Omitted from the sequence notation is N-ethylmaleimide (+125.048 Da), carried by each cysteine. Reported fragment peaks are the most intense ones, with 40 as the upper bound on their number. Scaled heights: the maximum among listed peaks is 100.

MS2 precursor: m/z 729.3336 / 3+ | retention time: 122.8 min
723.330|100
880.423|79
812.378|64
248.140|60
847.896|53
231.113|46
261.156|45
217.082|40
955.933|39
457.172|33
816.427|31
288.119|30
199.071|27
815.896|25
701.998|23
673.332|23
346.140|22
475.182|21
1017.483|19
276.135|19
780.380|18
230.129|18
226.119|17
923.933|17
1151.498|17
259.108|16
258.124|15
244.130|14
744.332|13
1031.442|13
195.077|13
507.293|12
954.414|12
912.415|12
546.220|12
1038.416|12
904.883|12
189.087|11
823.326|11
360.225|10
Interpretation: QFSEAYDTNLHPM(+15.99)EFVNK
Match confidence: very strong
PTMs: oxidation on M13 | Chemical formula: C97H140N24O32S | Calculated monoisotopic mass: 2184.9786 Da | Precursor mass error: +0.2 ppm | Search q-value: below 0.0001 | Measured neutral mass: 2184.979 Da
Assignments:
723.330|100 (prec-H2O^3)
880.423|79 (y7)
812.378|64 (y13^2)
248.140|60 (a2)
847.896|53 (y14^2)
231.113|46 (unknown)
261.156|45 (y2)
217.082|40 (internal SE)
955.933|39 (y16^2)
457.172|33 (unknown)
816.427|31 (y7-CH4SO)
288.119|30 (internal SEA)
199.071|27 (internal SE-H2O)
815.896|25 (y14-CH4SO^2)
701.998|23 (unknown)
673.332|23 (y11^2)
346.140|22 (b3-NH3)
475.182|21 (b4-NH3)
1017.483|19 (y8)
276.135|19 (b2)
780.380|18 (y13-CH4SO^2)
230.129|18 (unknown)
226.119|17 (unknown)
923.933|17 (y16-CH4SO^2)
1151.498|17 (b10-H2O)
259.108|16 (b2-NH3)
258.124|15 (b2-H2O)
244.130|14 (y2-NH3)
744.332|13 (unknown)
1031.442|13 (unknown)
195.077|13 (unknown)
507.293|12 (y4)
954.414|12 (b16-H2O^2)
912.415|12 (y15^2)
546.220|12 (b5-NH3)
1038.416|12 (b9-H2O)
904.883|12 (b15-H2O^2)
189.087|11 (internal SE-CO)
823.326|11 (b7-H2O)
360.225|10 (y3)

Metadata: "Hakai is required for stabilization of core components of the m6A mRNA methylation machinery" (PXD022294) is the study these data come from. organism=Drosophila melanogaster. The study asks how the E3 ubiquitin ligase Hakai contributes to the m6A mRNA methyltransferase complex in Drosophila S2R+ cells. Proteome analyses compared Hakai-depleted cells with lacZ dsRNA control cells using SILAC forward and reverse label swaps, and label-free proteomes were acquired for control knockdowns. S2R+ cells depleted by dsRNA over 6 days, MG132 for 6 h before RIPA lysis; SILAC heavy/light lysates mixed 1:1, in-gel trypsin digestion, C18 StageTips; LC-MS/MS on Q Exactive Plus, MaxQuant quantification. Conditions of this sample: strain: S2R+; material: cells; genotype: control knockdown (lacZ dsRNA). The digesting enzyme was trypsin. For these measurements the instrument was Q Exactive Plus and fragmentation was done by HCD.